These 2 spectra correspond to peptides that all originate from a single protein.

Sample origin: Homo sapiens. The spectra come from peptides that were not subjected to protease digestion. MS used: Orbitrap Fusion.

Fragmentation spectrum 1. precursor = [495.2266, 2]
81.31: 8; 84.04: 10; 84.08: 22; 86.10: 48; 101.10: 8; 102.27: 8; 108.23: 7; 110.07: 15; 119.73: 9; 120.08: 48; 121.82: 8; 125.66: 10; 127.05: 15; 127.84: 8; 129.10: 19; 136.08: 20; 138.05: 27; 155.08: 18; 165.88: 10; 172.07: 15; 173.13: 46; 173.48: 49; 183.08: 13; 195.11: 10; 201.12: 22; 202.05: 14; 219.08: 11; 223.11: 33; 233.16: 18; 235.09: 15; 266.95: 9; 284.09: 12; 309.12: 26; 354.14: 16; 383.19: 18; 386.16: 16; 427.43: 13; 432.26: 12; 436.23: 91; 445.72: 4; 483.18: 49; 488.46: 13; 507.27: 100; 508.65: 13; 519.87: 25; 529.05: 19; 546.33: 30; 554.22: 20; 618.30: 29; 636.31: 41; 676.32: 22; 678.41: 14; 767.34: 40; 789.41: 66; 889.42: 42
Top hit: (-17.03)-QAGNEAGRFG (99%)
Ions assigned:
81.31: 8 = ?; 84.04: 10 = a1; 84.08: 22 = ?; 86.10: 48 = ?; 101.10: 8 = ?; 102.27: 8 = ?; 108.23: 7 = ?; 110.07: 15 = ?; 119.73: 9 = ?; 120.08: 48 = Imm-F; 121.82: 8 = ?; 125.66: 10 = ?; 127.05: 15 = ?; 127.84: 8 = ?; 129.10: 19 = ?; 136.08: 20 = ?; 138.05: 27 = ?; 155.08: 18 = a2; 165.88: 10 = ?; 172.07: 15 = ?; 173.13: 46 = ?; 173.48: 49 = ?; 183.08: 13 = b2; 195.11: 10 = ?; 201.12: 22 = ?; 202.05: 14 = ?; 219.08: 11 = ?; 223.11: 33 = y2; 233.16: 18 = ?; 235.09: 15 = ?; 266.95: 9 = ?; 284.09: 12 = ?; 309.12: 26 = ?; 354.14: 16 = b4; 383.19: 18 = ?; 386.16: 16 = ?; 427.43: 13 = ?; 432.26: 12 = ?; 436.23: 91 = y4; 445.72: 4 = ?; 483.18: 49 = b5; 488.46: 13 = ?; 507.27: 100 = y5; 508.65: 13 = ?; 519.87: 25 = ?; 529.05: 19 = ?; 546.33: 30 = ?; 554.22: 20 = b6; 618.30: 29 = y6-H2O; 636.31: 41 = y6; 676.32: 22 = ?; 678.41: 14 = ?; 767.34: 40 = b8; 789.41: 66 = ?; 889.42: 42 = ?

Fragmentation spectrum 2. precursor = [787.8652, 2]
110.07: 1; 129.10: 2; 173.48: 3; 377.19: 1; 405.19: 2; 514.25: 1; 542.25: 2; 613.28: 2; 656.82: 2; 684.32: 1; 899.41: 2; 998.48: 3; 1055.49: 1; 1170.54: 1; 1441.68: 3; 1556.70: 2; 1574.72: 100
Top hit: (-17.03)-QGVHHAASQVGKEED (99%)
Ions assigned:
110.07: 1 = Imm-H; 129.10: 2 = ?; 173.48: 3 = ?; 377.19: 1 = a4; 405.19: 2 = b4; 514.25: 1 = a5; 542.25: 2 = b5; 613.28: 2 = b6; 656.82: 2 = b13++; 684.32: 1 = b7; 899.41: 2 = b9; 998.48: 3 = b10; 1055.49: 1 = b11; 1170.54: 1 = y11; 1441.68: 3 = b14; 1556.70: 2 = ?; 1574.72: 100 = parent

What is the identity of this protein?
Suprabasin (SBSN, Q6UWP8).

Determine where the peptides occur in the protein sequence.
QAGNEAGRFG (162-171), QGVHHAASQVGKEED (388-402).

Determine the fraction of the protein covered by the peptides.
25 of 590 residues, which is 4%.